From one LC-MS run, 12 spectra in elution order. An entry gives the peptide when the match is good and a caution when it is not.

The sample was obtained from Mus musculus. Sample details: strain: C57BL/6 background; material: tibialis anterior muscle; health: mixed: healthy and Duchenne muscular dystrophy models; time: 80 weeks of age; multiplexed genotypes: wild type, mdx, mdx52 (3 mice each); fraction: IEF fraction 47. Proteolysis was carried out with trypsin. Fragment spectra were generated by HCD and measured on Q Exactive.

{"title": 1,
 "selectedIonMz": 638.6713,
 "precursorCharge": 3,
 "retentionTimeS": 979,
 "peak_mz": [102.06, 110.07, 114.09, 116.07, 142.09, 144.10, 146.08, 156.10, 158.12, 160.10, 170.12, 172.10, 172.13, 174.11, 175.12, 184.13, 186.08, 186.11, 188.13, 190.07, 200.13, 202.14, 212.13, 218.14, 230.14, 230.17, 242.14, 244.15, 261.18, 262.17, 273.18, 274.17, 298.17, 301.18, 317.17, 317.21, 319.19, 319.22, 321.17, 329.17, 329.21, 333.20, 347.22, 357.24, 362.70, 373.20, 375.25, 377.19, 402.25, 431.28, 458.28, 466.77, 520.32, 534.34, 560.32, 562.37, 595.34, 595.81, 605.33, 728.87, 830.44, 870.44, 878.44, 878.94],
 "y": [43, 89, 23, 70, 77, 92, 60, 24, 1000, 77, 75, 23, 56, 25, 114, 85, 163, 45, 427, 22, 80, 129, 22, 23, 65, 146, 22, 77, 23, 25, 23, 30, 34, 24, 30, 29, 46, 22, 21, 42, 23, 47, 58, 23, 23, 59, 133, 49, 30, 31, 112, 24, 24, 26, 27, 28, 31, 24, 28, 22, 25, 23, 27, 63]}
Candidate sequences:
- (+229.16)-K(+100.02)HEEEEAK(+229.16)AER | 40%
- something unlisted | 60%
Fragment ions:
Imm-E: 102.06
Imm-H: 110.07
y1: 175.12
tag ion: 230.17
b2++: 298.17
b3++: 362.70
y5++: 402.25
b1: 458.28
y6++: 466.77
b2: 595.34
y8++: 595.81
y10++: 728.87

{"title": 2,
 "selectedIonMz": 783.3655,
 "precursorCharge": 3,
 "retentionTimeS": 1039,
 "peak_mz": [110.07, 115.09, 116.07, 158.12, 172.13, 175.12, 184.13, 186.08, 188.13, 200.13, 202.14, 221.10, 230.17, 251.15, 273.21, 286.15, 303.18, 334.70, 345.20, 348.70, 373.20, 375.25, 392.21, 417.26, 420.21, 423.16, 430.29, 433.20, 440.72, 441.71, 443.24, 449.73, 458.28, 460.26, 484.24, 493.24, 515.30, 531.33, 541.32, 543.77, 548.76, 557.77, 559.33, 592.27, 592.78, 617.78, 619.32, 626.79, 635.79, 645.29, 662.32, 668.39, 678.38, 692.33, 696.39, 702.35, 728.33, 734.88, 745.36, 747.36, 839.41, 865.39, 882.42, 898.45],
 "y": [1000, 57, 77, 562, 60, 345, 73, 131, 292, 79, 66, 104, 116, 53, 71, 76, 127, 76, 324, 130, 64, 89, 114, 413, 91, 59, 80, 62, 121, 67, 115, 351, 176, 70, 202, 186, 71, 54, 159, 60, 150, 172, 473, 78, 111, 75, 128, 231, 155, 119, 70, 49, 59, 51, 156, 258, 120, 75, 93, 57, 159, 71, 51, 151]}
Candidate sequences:
- (+229.16)-DLTHSDSESSLHM(+15.99)SDRQ(+0.98)R with an M+1 precursor | 90%
Monoisotopic mass: 2346.0709 Da
Share of listed intensity explained: 59%
Species: Mus musculus
Fragment ions:
Imm-H: 110.07
y1: 175.12
tag ion: 230.17
internal LH: 251.15
y2-H2O: 286.15
b1: 345.20
b4++: 348.70
b5++: 392.21
a2: 430.29
b6-H2O++: 440.72
y3-NH3: 443.24
b6++: 449.73
b2: 458.28
y3: 460.26
b7-H2O++: 484.24
b7++: 493.24
a3: 531.33
b3-H2O: 541.32
b8-H2O++: 548.76
b8++: 557.77
b3: 559.33
b9-H2O++: 592.27
b9-H2O++ iso1: 592.78
b10-H2O++: 635.79
y5-NH3: 645.29
y5: 662.32
a4: 668.39
b4-H2O: 678.38
b11-H2O++: 692.33
b4: 696.39
y6-CH4SO: 745.36
y7-CH4SO: 882.42
b6: 898.45

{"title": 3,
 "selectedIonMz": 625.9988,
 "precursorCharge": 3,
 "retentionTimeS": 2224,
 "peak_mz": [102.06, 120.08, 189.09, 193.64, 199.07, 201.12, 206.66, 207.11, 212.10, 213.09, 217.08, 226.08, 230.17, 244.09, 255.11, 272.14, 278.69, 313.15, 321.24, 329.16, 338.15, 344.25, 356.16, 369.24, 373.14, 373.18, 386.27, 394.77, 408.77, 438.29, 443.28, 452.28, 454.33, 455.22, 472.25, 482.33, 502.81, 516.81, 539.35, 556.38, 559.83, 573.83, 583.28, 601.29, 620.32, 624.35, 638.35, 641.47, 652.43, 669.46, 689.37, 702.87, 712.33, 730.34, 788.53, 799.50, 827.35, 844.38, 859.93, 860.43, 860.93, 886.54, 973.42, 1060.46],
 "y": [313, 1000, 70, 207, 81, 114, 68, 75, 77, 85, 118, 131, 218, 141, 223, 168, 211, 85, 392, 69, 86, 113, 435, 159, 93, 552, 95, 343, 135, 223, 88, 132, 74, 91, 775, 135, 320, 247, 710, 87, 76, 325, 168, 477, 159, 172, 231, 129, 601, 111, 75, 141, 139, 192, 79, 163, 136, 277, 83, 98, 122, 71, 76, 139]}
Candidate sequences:
- (+229.16)-RIGIFSENEEVTD(-18.01)R | 85%
- something unlisted | 15%
Monoisotopic mass: 1874.9689 Da
Share of listed intensity explained: 78%
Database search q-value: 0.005
Species: Mus musculus
Fragment ions:
Imm-E: 102.06
Imm-F: 120.08
internal SE-CO: 189.09
b1++: 193.64
internal TD(-18.01): 199.07
internal VT: 201.12
internal SE: 217.08
internal EN-H2O: 226.08
tag ion: 230.17
internal EN: 244.09
y2-NH3: 255.11
y2: 272.14
b3++: 278.69
y3-NH3: 356.16
internal ENE: 373.14
y3: 373.18
b1: 386.27
b5++: 408.77
b6-H2O++: 443.28
b6++: 452.28
y4-NH3: 455.22
y4: 472.25
b2-NH3: 482.33
b7++: 516.81
b3-NH3: 539.35
b3: 556.38
b8++: 573.83
y5-H2O: 583.28
y5: 601.29
p-NH3+++: 620.32
b9++: 638.35
a4: 641.47
b4-NH3: 652.43
b4: 669.46
b10++: 702.87
y6-H2O: 712.33
y6: 730.34
b5-NH3: 799.50
y7-NH3: 827.35
y7: 844.38
b6-NH3: 886.54
y8: 973.42
y9: 1060.46

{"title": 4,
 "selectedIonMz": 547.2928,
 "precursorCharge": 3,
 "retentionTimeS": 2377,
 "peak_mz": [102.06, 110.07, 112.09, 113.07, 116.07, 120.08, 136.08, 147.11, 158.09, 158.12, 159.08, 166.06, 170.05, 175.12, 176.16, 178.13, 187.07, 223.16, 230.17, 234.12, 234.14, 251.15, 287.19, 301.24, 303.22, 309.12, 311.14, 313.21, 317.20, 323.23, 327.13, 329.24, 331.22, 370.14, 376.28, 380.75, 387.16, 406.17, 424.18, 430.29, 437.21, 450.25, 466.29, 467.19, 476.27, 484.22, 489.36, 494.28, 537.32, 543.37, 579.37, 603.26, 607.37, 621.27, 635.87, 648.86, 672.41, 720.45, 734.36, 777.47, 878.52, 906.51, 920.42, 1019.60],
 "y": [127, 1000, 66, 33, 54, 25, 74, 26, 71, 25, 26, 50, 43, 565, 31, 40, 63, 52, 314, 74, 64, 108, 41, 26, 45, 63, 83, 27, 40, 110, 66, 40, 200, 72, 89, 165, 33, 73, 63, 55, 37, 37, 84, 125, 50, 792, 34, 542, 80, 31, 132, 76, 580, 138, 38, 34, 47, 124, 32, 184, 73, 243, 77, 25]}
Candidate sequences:
- (+229.16)-TYIIGELHPDD(-18.01)R | 45%
- (+229.16)-TYIIGELHPD(-18.01)DR | 45%
The doubt is over which residue is modified.
Species: Mus musculus
Fragment ions (first sequence):
Imm-E: 102.06
Imm-H: 110.07
Imm-R-NH3: 112.09
Imm-Y: 136.08
y1-NH3: 158.09
internal GE-CO: 159.08
y1: 175.12
internal GE: 187.07
internal LH-CO: 223.16
tag ion: 230.17
internal LH: 251.15
a1: 303.22
y5++: 311.14
b1: 331.22
y3-NH3: 370.14
y3: 387.16
internal GELH: 437.21
a2: 466.29
y4-NH3: 467.19
b2-H2O: 476.27
y4: 484.22
b2: 494.28
a3: 579.37
y5-H2O: 603.26
b3: 607.37
y5: 621.27
b4: 720.45
y6: 734.36
b5: 777.47
a6: 878.52
b6: 906.51
y8: 920.42
b7: 1019.60

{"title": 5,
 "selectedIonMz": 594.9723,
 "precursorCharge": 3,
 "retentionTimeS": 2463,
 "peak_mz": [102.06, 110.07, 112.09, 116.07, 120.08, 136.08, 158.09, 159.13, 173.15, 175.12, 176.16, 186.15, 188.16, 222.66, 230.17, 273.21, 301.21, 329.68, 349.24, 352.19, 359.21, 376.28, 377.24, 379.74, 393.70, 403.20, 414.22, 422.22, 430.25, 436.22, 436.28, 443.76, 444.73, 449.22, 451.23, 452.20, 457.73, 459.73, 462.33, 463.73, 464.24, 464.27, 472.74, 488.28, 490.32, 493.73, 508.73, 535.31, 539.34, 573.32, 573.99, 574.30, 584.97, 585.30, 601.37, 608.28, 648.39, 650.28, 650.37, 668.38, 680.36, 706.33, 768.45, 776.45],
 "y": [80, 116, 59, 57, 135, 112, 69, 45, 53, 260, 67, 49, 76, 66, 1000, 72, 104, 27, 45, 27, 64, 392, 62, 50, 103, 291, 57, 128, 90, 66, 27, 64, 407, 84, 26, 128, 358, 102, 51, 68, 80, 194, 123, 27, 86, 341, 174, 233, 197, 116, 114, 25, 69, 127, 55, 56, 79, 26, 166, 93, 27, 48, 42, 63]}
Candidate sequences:
- (+229.16)-AYALQSDVEYK(+229.16) with a calcium ion in place of two protons (+37.947 Da); the site is not settled | 90%
Species: Mus musculus
Fragment ions:
Imm-Y: 136.08
tag ion: 230.17
a1: 273.21
b1: 301.21
y1: 376.28
y4++: 403.20
a2: 436.28
y5-NH3++: 452.20
b2: 464.27
b3: 535.31
y2: 539.34
b4: 648.39
y3: 706.33
b5: 776.45

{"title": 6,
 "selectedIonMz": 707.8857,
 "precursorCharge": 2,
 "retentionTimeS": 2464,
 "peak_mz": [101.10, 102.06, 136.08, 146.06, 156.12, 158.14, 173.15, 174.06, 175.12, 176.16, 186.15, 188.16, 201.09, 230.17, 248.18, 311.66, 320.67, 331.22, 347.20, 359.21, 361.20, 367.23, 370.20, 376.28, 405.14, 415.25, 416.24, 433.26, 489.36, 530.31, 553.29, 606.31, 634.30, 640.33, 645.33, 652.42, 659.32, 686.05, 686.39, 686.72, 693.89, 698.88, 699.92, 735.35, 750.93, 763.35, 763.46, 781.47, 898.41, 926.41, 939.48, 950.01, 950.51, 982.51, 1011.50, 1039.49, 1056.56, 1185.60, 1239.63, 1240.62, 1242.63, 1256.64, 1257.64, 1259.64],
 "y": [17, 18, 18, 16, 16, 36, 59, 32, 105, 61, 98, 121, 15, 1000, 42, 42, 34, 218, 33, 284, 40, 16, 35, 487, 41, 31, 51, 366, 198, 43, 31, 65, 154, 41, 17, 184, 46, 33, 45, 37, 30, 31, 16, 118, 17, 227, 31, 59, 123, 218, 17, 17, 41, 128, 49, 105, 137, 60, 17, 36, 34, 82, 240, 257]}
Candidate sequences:
- (+229.16)-EGW(+31.99)EYLK(+229.16) | 90%
Monoisotopic mass: 1413.7546 Da
Share of listed intensity explained: 62%
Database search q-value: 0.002
Species: Mus musculus
Fragment ions:
Imm-E: 102.06
Imm-Y: 136.08
tag ion: 230.17
a1: 331.22
b1: 359.21
y1: 376.28
internal GW(+31.99)E: 405.14
b2: 416.24
y2: 489.36
a3: 606.31
b3: 634.30
y3: 652.42
p-H2O++: 698.88
a4: 735.35
b4: 763.35
y4-H2O: 763.46
y4: 781.47
a5: 898.41
b5: 926.41
y5-NH3: 982.51
a6: 1011.50
b6: 1039.49
y6: 1056.56

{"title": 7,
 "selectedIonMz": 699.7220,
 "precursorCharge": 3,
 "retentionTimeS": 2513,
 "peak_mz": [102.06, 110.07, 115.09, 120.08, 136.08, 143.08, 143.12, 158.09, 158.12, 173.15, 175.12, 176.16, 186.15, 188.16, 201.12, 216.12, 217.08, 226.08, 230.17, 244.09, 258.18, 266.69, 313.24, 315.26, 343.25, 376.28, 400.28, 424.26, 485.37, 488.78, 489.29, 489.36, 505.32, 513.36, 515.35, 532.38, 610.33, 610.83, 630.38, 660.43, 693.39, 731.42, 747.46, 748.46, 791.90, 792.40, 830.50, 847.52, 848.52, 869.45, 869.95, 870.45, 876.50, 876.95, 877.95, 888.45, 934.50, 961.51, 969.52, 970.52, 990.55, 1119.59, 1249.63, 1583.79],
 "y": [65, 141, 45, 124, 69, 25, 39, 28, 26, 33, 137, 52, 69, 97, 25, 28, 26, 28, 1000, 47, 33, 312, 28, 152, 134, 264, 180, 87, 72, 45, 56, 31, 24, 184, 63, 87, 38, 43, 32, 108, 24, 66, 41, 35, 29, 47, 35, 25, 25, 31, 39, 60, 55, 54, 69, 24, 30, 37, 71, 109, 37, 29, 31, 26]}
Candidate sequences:
- (+229.16)-LAYGSRQDFLW(+15.99)RLAR | 40%
- something unlisted | 60%
Fragment ions:
Imm-F: 120.08
Imm-Y: 136.08
y1-NH3: 158.09
y1: 175.12
tag ion: 230.17
y4++: 258.18
a1: 315.26
b1: 343.25
y7++: 489.29
y4: 515.35
y9++: 610.83
b11++: 791.90
b11++ iso1: 792.40
y6: 830.50
y14-NH3++: 869.45
y14-NH3++ iso1: 869.95
y14-NH3++ iso2: 870.45
y14++: 877.95
b9-H2O: 1249.63

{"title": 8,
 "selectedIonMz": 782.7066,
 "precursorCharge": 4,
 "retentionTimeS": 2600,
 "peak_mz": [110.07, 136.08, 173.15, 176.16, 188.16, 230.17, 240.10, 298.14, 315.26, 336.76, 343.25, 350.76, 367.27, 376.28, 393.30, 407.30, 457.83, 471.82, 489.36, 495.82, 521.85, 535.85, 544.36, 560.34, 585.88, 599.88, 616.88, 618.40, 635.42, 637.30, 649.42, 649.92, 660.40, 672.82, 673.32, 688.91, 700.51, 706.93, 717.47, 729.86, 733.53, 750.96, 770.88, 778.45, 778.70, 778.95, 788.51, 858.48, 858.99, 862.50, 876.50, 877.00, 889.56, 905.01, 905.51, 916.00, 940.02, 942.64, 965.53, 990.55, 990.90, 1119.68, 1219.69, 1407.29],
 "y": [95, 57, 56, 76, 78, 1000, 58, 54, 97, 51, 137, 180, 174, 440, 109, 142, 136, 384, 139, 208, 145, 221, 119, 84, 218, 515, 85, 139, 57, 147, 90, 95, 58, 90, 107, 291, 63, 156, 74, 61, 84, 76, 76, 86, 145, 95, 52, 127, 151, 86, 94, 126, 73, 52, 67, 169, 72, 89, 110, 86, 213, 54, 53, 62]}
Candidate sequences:
- (+229.16)-IK(+229.16)LEQQVDD(-18.01)LEGSLEQEK(+229.16)K(+229.16) | 80%
- (+229.16)-IK(+229.16)LEQQVDDLE(-18.01)GSLEQEK(+229.16)K(+229.16) | 10%
- something unlisted | 10%
The doubt is over which residue is modified.
Fragment ions (first sequence):
tag ion: 230.17
a1: 315.26
b1: 343.25
b2++: 350.76
y2++: 367.27
y1: 376.28
b3++: 407.30
b4++: 471.82
y4++: 495.82
b5++: 535.85
y5++: 560.34
b6++: 599.88
y6++: 616.88
b7++: 649.42
b7++ iso1: 649.92
y7++: 660.40
y8++: 688.91
b2: 700.51
b8++: 706.93
y2: 733.53
p-NH3++++: 778.45
p-NH3++++ iso1: 778.70
p-NH3++++ iso2: 778.95
y11++: 858.48
y11++ iso1: 858.99
b11++: 876.50
b11++ iso1: 877.00
b12++: 905.01
b12++ iso1: 905.51
y12++: 916.00
b13-NH3++: 940.02
b4: 942.64
y13++: 965.53
y5: 1119.68

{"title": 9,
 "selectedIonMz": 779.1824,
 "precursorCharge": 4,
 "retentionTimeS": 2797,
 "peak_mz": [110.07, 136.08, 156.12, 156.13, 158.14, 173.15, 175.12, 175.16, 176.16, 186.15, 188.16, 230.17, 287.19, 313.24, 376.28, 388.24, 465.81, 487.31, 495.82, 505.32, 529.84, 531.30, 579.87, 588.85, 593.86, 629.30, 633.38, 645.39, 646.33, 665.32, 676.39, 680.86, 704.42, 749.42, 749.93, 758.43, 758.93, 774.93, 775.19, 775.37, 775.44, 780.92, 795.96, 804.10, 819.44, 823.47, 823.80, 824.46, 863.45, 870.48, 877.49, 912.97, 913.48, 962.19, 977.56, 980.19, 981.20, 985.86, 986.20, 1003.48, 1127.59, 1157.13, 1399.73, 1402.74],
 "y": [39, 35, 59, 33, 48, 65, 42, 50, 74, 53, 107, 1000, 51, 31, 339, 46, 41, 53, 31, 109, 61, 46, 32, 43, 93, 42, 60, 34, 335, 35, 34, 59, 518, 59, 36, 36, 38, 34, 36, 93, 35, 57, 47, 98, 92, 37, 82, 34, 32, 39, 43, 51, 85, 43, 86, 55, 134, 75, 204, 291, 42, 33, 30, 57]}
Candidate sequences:
- (+229.16)-GTE(+14.02)DELDK(+229.16)YSE(+14.02)ALK(+229.16)DAQEK(+229.16) | 90%
Monoisotopic mass: 3112.6951 Da
Share of listed intensity explained: 63%
Fragment ions:
Imm-Y: 136.08
tag ion: 230.17
b1: 287.19
y1: 376.28
b2: 388.24
y2-H2O: 487.31
y2: 505.32
b3: 531.30
y6++: 588.85
y3: 633.38
y7++: 645.39
b4: 646.33
y4: 704.42
p-NH3++++: 774.93
b5: 775.37
y10++: 795.96
b15+++: 804.10
y5: 819.44
y15+++: 823.47
y15+++ iso1: 823.80
b17+++: 870.48
y11++: 877.49
b12++: 912.97
b18+++: 913.48
b7: 1003.48

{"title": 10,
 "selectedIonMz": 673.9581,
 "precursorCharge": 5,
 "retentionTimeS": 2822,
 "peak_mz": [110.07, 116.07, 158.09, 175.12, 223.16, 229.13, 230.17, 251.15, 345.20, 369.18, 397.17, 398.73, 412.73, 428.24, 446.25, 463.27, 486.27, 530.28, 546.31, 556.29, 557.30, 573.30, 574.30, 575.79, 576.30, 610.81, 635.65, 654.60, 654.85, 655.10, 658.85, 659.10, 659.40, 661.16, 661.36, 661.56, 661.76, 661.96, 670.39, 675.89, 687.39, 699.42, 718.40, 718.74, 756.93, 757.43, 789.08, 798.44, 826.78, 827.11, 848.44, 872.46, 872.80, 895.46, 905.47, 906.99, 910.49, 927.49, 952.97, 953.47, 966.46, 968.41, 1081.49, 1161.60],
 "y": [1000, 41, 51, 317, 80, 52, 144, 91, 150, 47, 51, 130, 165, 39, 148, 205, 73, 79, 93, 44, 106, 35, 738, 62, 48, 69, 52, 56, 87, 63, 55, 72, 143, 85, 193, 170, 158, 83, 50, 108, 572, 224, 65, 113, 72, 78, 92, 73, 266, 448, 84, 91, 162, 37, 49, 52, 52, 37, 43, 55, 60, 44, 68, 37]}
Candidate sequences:
- (+229.16)-DTQLHLDD(-18.01)ALRGQDDLK(+229.16)EQLAM(+15.99)VER | 15%
- (+229.16)-DTQLHLD(-18.01)DALRGQDDLK(+229.16)EQLAM(+15.99)VER | 15%
- (+229.16)-DTQLHLDDALRGQD(-18.01)DLK(+229.16)EQLAM(+15.99)VER | 5%
- something unlisted | 65%
The doubt is over which residue is modified.
Fragment ions (first sequence):
Imm-H: 110.07
y1-NH3: 158.09
y1: 175.12
internal LH-CO: 223.16
tag ion: 230.17
internal LH: 251.15
b1: 345.20
internal LDD(-18.01)A: 397.17
b5++: 412.73
b2-H2O: 428.24
b2: 446.25
y4-CH4SO: 486.27
a3: 546.31
b3-H2O: 556.29
y5-CH4SO: 557.30
b3: 574.30
b9++: 610.81
b15+++: 635.65
a4: 659.40
p-CH4SO^5: 661.16
p-CH4SO^5 iso1: 661.36
p-CH4SO^5 iso2: 661.56
p-CH4SO^5 iso3: 661.76
b4: 687.39
y7-CH4SO: 798.44
b14++: 895.46
y8-CH4SO: 927.49
b15++: 952.97
b15++ iso1: 953.47

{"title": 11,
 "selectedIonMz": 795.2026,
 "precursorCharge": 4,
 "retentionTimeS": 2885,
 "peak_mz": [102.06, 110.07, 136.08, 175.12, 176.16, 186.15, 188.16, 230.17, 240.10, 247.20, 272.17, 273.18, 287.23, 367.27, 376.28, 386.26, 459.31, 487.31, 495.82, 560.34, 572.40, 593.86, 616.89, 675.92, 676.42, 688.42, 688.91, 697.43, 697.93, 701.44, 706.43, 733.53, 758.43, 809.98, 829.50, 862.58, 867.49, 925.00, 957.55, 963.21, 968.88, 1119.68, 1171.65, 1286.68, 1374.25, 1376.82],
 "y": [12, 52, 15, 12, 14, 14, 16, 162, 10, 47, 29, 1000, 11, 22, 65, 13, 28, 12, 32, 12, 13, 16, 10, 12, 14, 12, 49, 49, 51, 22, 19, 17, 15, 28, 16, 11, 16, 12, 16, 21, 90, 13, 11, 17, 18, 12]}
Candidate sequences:
- (+229.16)-SK(+229.16)LE(+14.02)QQVDDLE(+14.02)SSLEQEK(+229.16)K(+229.16) | 35%
- something unlisted | 65%
Fragment ions:
Imm-E: 102.06
tag ion: 230.17
y2++: 367.27
y1: 376.28
y4-NH3++: 487.31
y4++: 495.82
y5++: 560.34
b6++: 593.86
y6++: 616.89
y2: 733.53
b9++: 758.43
y3: 862.58
y5: 1119.68

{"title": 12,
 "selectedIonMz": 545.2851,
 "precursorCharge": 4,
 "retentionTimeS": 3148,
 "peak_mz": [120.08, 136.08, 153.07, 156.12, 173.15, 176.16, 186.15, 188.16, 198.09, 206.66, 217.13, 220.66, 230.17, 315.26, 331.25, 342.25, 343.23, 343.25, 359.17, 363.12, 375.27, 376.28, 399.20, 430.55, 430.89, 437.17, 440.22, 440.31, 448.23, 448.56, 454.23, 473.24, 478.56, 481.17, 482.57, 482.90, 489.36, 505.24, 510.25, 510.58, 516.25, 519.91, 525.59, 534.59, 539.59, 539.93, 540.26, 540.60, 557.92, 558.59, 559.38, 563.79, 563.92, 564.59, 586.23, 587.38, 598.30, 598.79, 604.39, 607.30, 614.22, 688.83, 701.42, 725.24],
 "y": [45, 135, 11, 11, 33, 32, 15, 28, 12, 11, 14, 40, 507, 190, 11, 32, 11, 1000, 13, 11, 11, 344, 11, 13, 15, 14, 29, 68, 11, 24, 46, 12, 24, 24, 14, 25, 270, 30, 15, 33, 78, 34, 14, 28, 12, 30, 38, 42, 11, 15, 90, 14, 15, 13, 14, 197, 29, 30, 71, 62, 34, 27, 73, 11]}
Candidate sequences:
- (+229.16)-LPFNTYSVQAGEDLK(+229.16) plus a calcium ion in place of two protons (+37.947 Da), site not determined | 90%
Species: Mus musculus
Fragment ions:
Imm-F: 120.08
Imm-Y: 136.08
tag ion: 230.17
a1: 315.26
b1: 343.25
internal PFN: 359.17
y1: 376.28
b2: 440.31
y2: 489.36
a3: 559.38
y8++: 563.79
b3: 587.38
y9-H2O++: 598.30
y9-H2O++ iso1: 598.79
y3: 604.39
y9++: 607.30
y10++: 688.83
b4: 701.42